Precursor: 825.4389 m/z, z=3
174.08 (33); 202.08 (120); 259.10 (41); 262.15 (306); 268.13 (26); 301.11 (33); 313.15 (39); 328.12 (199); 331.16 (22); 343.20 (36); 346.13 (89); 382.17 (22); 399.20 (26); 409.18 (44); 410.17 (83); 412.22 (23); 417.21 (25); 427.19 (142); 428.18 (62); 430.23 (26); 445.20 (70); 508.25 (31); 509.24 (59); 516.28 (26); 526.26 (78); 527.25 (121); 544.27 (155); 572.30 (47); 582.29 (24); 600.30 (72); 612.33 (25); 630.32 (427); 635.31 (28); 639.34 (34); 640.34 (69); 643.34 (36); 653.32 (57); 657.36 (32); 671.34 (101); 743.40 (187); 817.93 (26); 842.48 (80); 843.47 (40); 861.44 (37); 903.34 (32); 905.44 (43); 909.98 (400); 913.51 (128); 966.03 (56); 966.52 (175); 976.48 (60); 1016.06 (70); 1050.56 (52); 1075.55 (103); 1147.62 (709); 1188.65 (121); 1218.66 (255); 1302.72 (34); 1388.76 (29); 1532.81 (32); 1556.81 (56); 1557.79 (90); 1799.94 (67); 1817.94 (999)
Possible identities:
  NSGSVVIPSTGSGIAPHAVLPGVDSR - high, 99%
Mods: none; Formula: C106H176N32O36; Calculated monoisotopic mass: 2473.2925 Da; Precursor mass error: +1.0 ppm; Bonds covered: 16 of 25; Organism: Sordaria macrospora; Measured neutral mass: 2473.295 Da
Peak annotations: 174.08 a2; 202.08 b2; 259.10 b3; 262.15 y2; 328.12 b4-H2O; 331.16 internal-SGSV; 343.20 internal-GSVV; 346.13 b4; 417.21 a5; 427.19 b5-H2O; 428.18 b5-NH3; 445.20 b5; 516.28 a6; 526.26 b6-H2O; 527.25 b6-NH3; 544.27 b6; 630.32 y6; 639.34 b7-H2O; 640.34 b7-NH3; 657.36 b7; 743.40 y7; 842.48 y8; 913.51 y9; 966.03 y20++; 1050.56 y10; 1147.62 y11; 1218.66 y12; 1388.76 y14; 1532.81 y16; 1799.94 y19-H2O; 1817.94 y19

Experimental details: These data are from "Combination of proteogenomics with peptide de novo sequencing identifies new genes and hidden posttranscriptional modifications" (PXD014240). Source organism: Sordaria macrospora. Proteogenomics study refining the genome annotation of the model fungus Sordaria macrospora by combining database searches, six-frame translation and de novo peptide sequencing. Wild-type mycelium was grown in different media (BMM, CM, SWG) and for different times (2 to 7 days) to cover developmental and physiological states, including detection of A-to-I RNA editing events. Experimental condition: strain: R19027 (wild type); genotype: wild type; genome: PRJNA391581; material: mycelium; time: 7 days; medium: BMM liquid medium; method: trypsin digestion, pH 8. The digest was prepared with trypsin.